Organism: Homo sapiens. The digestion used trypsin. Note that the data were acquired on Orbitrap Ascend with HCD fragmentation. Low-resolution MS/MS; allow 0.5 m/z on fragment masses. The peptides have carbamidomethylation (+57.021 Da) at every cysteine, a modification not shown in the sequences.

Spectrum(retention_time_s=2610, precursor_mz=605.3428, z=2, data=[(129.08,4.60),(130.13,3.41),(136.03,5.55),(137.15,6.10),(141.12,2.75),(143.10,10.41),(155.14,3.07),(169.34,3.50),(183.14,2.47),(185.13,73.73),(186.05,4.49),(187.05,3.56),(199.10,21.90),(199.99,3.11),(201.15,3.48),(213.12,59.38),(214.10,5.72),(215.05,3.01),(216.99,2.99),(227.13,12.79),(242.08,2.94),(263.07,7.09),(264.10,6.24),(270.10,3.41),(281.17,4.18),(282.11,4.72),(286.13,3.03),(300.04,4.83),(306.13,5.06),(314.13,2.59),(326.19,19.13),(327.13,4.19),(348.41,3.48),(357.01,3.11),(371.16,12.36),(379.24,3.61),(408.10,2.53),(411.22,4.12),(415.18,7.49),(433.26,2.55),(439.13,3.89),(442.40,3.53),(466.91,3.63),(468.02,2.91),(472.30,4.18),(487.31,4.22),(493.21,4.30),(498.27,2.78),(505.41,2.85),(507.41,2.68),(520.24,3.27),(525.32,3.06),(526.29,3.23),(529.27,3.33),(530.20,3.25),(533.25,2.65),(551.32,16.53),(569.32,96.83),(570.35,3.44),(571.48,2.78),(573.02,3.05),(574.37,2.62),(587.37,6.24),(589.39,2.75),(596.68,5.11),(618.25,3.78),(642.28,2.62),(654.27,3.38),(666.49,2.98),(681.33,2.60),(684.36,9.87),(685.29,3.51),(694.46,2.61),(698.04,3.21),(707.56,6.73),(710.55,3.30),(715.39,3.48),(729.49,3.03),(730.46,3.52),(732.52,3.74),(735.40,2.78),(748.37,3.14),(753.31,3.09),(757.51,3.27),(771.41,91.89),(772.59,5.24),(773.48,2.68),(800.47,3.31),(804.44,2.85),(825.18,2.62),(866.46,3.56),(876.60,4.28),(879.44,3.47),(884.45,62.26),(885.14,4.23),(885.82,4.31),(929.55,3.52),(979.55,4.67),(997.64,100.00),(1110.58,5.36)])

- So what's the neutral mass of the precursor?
  (m/z − 1.00728) × 2 = 1208.671 Da.

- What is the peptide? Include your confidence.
  #1 VLLISDPTTDK(+8.01) 99%

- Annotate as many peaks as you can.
  137.15,y1-H2O+
155.14,y1+
185.13,a2+
213.12,b2+
270.10,y2+
326.19,b3+
371.16,y3+
472.30,y4+
526.29,b5+
551.32,y5-H2O+
569.32,y5+
570.35,y5+ isotope
684.36,y6+
685.29,y6+ isotope
771.41,y7+
772.59,y7+ isotope
866.46,y8-H2O+
884.45,y8+
979.55,y9-H2O+
997.64,y9+
1110.58,y10+

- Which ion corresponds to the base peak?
  The annotation at m/z 997.64 is y9+, which stands for the last 9 residues (LISDPTTDK), charge 1+.

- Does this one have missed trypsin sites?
  No.

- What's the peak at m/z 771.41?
  That's y7+ at m/z 771.41, in other words the last 7 residues (SDPTTDK), charge 1+.

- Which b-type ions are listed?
  b2, b3 and b5.